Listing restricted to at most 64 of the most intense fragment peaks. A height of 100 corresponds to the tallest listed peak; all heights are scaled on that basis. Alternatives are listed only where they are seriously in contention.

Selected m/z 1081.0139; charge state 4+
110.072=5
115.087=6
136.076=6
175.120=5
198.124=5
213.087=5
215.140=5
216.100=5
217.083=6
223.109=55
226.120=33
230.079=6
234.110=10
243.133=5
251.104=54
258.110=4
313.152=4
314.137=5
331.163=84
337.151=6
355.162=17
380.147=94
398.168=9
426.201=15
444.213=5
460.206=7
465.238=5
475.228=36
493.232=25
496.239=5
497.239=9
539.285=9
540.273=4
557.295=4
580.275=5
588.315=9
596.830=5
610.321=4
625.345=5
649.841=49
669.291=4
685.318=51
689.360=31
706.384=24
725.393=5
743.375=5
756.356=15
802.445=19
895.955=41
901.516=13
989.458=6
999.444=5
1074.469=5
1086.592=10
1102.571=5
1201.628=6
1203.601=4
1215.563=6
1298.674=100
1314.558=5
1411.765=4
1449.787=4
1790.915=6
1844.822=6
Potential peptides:
* (+43.01)-LC(+57.02)YVALDSEQEMAMAASSSSVEKSYELPDGQVITIGNER [0.90]
PTMs: carbamylation on the N-terminus and carbamidomethylation on C2
Molecular formula: C181H290N48O68S3
Calculated mass: 4319.9872 Da
Precursor error: +9.1 ppm
Taxon: Homo sapiens
Precursor neutral mass: 4320.026 Da
Fragment matches:
y1+: 175.120
y4+: 475.228
y5+: 588.315
y6+: 689.360
y7+: 802.445
y8+: 901.516
y10+: 1086.592
y11+: 1201.628
y12+: 1298.674
y12++: 649.841
y13+: 1411.765
y13++: 706.384
y16+: 1790.915
y16++: 895.955
internal SYE: 380.147
internal PDGQ: 398.168
internal SYEL: 493.232
internal PDGQV: 497.239
internal PDGQVI: 610.321
imm(Y): 136.076

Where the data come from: Sampled organism(s): Homo sapiens. Experimental condition: material: cell line; clinical group: cervical cancer; strain: ME180C13. Proteolysis was carried out with trypsin. Fragmentation technique: HCD.